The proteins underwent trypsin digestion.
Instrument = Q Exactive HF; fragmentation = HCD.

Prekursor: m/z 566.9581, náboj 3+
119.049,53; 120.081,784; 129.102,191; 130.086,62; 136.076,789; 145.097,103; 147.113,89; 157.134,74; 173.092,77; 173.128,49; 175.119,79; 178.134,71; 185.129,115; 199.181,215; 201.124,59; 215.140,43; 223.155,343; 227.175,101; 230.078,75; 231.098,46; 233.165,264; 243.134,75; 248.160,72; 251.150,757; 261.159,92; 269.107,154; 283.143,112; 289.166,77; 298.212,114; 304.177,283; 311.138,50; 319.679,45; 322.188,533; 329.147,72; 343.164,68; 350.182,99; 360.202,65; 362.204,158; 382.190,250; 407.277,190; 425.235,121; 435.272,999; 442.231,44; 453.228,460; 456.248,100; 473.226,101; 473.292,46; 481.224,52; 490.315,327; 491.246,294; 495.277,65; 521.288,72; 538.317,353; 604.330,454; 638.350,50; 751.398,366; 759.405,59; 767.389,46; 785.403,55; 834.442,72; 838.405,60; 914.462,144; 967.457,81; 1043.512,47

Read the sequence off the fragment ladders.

Taking the precursor at m/z 566.9581 with its charge of 3+, we get a neutral mass of 1697.852 Da.

y series (read from the C-terminus; start 19.018, water plus a proton):
y1 147.113: +128.095 = K
y2 248.160: +101.047 = T
y3 362.204: +114.044 = N
y4 491.246: +129.042 = E
y5 604.330: +113.084 = L/I
y6 751.398: +147.068 = F
y7 914.462: +163.064 = Y
y8 1043.512: +129.050 = E
From the final y ion to the full peptide (MH+): 655.35 = unidentified residues

b ions in order from the N-terminus, measured from a proton (1.007):
b2 227.175: +226.168 = maybe L/I + L/I
b4 456.248: +229.073 = a gap that could be D + N
b ion 785.403: +329.155 = unidentified residues

Given the precursor mass, the b ion at 456.248 and the y ion at 1043.512 break bonds that are 200.11 apart: a gap that could be L/I + S, or T + V

What the steps support is [gap 226.168][gap 229.073][gap 200.11]EYFLENTK; they leave the rest open. L stands for leucine or isoleucine, which have the same mass.

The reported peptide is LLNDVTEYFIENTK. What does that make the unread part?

- LL: calculated 226.168, observed 226.168
- ND: calculated 229.070, observed 229.073
- VT: calculated 200.116, observed 200.11
Calculated mass 1697.851 Da; observed 1697.852 Da.

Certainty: 0.99
Ions assigned:
F immonium: 120.081
y1-H2O: 129.102
y1-NH3: 130.086
Y immonium: 136.076
y1: 147.113
y3-NH3 2+: 173.092
a2: 199.181
b2: 227.175
y2: 248.160
int NDV: 329.147
int LND: 343.164
y3: 362.204
int LNDV: 442.231
b4: 456.248
y4: 491.246
y5: 604.330
b6-H2O: 638.350
y6: 751.398
b7-H2O: 767.389
b7: 785.403
y7: 914.462
y8: 1043.512